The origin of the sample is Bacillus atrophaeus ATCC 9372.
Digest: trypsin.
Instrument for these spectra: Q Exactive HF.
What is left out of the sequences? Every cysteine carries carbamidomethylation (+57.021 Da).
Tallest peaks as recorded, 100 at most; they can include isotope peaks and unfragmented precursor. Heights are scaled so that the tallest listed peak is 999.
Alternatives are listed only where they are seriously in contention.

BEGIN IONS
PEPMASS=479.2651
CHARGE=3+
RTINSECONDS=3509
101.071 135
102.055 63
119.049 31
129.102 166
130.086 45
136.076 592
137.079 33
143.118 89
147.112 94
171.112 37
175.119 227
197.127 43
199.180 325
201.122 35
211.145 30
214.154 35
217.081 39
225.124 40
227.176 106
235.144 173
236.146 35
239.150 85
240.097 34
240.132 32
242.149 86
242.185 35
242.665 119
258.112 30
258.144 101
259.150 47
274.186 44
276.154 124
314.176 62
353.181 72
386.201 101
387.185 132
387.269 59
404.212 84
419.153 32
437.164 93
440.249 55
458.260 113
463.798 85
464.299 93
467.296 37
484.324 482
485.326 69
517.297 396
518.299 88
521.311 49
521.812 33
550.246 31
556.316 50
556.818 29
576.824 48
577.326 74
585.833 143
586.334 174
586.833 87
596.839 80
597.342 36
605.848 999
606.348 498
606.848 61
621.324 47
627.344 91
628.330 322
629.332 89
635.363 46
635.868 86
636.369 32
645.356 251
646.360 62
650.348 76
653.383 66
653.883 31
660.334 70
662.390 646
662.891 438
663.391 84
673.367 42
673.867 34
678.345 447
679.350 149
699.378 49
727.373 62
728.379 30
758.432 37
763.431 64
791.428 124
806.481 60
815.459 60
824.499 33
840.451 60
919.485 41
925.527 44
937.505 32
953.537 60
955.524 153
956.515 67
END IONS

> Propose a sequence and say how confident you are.
* KLSEYGLQLQEK (confident, 99%)

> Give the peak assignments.
m/z 147.11: y1
m/z 276.15: y2
m/z 404.21: y3
m/z 517.30: y4
m/z 645.36: y5
m/z 758.43: y6
m/z 815.46: y7
m/z 242.19: b2
m/z 458.26: b4
m/z 621.32: b5
m/z 678.35: b6
m/z 791.43: b7
m/z 919.49: b8
m/z 129.10: y1-H2O
m/z 130.09: y1-NH3
m/z 258.14: y2-H2O
m/z 386.20: y3-H2O
m/z 387.19: y3-NH3
m/z 627.34: y5-H2O
m/z 628.33: y5-NH3
m/z 314.18: y5-H2O++
m/z 440.25: b4-H2O
m/z 660.33: b6-H2O
m/z 650.35: a6
m/z 763.43: a7
m/z 437.16: internal SEYG
m/z 101.07: Imm-Q
m/z 102.06: Imm-E
m/z 136.08: Imm-Y
m/z 137.08: Imm-Y isotope
m/z 518.30: y4 isotope
m/z 629.33: y5-NH3 isotope
m/z 646.36: y5 isotope
m/z 679.35: b6 isotope
Likely co-fragmented peptide: ILVRPSGTEPLVR [z=3] - y1 175.12, b2 227.18, y2 274.19, y3 387.27, y4 484.32, b8 824.50, b9 953.54, y9 955.52